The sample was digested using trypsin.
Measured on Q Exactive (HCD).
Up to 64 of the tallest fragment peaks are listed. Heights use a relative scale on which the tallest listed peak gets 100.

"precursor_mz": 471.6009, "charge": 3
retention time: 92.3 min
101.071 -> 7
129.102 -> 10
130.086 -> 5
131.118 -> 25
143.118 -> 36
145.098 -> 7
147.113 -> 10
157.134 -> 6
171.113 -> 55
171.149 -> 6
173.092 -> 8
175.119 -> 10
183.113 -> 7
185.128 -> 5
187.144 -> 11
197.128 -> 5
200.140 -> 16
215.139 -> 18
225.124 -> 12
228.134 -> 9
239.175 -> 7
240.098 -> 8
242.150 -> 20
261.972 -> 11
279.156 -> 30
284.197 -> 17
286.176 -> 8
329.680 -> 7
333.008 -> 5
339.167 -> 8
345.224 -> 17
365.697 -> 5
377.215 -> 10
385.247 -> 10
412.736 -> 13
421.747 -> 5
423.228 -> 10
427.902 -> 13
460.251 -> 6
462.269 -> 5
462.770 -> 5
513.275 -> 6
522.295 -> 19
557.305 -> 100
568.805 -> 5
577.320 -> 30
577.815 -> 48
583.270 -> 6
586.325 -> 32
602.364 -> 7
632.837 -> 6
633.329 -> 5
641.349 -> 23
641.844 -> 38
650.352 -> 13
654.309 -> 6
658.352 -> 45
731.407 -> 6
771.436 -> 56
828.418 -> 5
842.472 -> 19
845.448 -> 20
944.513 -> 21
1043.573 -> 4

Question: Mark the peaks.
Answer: 147.113 [y1 +K], 602.364 [y5], 731.407 [y6 +E], 845.448 [y7 +N], 423.228 [y7++], 944.513 [y8 +V], 522.295 [y9++ +V], 586.325 [y10++ +Q], 650.352 [y11++ +Q], 242.150 [b2 +IQ], 129.102 [y1-H2O], 130.086 [y1-NH3], 828.418 [y7-NH3], 577.320 [y10-H2O++], 577.815 [y10-NH3++], 641.349 [y11-H2O++], 641.844 [y11-NH3++], 225.124 [b2-NH3], 513.275 [int. NELR], 101.071 [immonium Q]

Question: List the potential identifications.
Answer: IQQVVNELRGEK (confident, 99%)

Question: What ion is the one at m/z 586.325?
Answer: At m/z 586.325: y10++, corresponding to the last 10 residues (QVVNELRGEK), charge 2+.